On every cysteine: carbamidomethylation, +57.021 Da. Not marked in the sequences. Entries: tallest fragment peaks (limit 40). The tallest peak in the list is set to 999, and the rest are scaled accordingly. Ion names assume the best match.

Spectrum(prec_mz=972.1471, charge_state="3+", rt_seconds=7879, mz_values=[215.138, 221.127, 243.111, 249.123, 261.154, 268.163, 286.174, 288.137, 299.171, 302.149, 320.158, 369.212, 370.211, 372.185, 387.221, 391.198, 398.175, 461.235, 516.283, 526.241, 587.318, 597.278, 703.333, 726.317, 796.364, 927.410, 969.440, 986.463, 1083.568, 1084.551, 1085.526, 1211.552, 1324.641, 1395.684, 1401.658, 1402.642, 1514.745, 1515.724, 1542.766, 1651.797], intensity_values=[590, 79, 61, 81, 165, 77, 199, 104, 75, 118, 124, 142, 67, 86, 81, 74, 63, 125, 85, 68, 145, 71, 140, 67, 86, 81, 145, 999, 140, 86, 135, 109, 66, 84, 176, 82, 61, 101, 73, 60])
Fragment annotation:
215.138	b2
221.127	internal TF-CO
249.123	internal TF
261.154	y2
268.163	b3-H2O
286.174	b3
299.171	internal AIN
302.149	internal ATF-H2O
320.158	internal ATF
369.212	b4-H2O
372.185	y3-H2O
387.221	b4
391.198	internal ATFA
461.235	y4
516.283	b5-H2O
526.241	internal PWNQ
587.318	b6-H2O
597.278	internal PWNQA
703.333	y6
726.317	internal PWNQAE
969.440	y8-NH3
986.463	y8
1085.526	y9
1401.658	y12
1514.745	y13
1651.797	y14
Best candidate: TLATFAINAVCTHLGCVVPWNQAENK
Confidence: fairly confident
Mods: only the fixed ones; Elemental formula: C128H200N36O38S2; Monoisotopic mass: 2913.4266 Da; Precursor error: -2.4 ppm; Backbone bonds with an ion: 11 of 25; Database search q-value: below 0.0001; Residues whose order the peaks leave open: T1-L2, F5-T12, G15-V17, P19-W20, N21-Q22, A23-E24, N25-K26

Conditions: Organism(s): Glycine max. Sample conditions: material: leaf; setting: growth chamber, vermiculite; time: 28 days after planting. The peptides come from proteins digested with trypsin. Spectra from Q Exactive HF.